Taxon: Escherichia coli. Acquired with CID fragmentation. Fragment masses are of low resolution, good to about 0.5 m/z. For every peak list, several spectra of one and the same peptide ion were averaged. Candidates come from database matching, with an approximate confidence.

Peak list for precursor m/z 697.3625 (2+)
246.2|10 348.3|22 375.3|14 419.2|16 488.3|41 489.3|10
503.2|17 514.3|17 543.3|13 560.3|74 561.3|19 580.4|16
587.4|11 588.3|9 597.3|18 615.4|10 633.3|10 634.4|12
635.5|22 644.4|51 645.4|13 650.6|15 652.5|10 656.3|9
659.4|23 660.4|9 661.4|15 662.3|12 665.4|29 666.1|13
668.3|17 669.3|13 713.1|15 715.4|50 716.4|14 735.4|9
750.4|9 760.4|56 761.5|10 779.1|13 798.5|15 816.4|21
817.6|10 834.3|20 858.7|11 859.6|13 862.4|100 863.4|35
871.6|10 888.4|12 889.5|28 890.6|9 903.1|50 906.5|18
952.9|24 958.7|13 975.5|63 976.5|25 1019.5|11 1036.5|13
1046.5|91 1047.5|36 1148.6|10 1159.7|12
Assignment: M(ox)SIAIM(ox)AGVLEAR (confident)
Modifications: oxidation on M1 and oxidation on M6
Chemical formula: C58H104N16O19S2
Share of listed intensity explained: 51%
From protein: Bifunctional aspartokinase/homoserine dehydrogenase 1 (thrA, P00561)
Protein positions: 129-141
Fragment annotation: 862.4 = y8; 1046.5 = y10; 975.5 = y9; 644.4 = y6; 715.4 = y7; 488.3 = y4; 1047.5 = y10 isotope; 863.4 = y8 isotope; 976.5 = y9 isotope; 348.3 = b3; 906.5 = b9; 514.3 = b5-H2O; 580.4 = y11(2+); 419.2 = b4; 661.4 = b6-H2O; 375.3 = y3; 716.4 = y7 isotope; 645.4 = y6 isotope; 1159.7 = y11; 888.4 = b9-H2O; 587.4 = y5; 1019.5 = b10; 1148.6 = b11; 489.3 = y4 isotope; 246.2 = y2; 750.4 = b7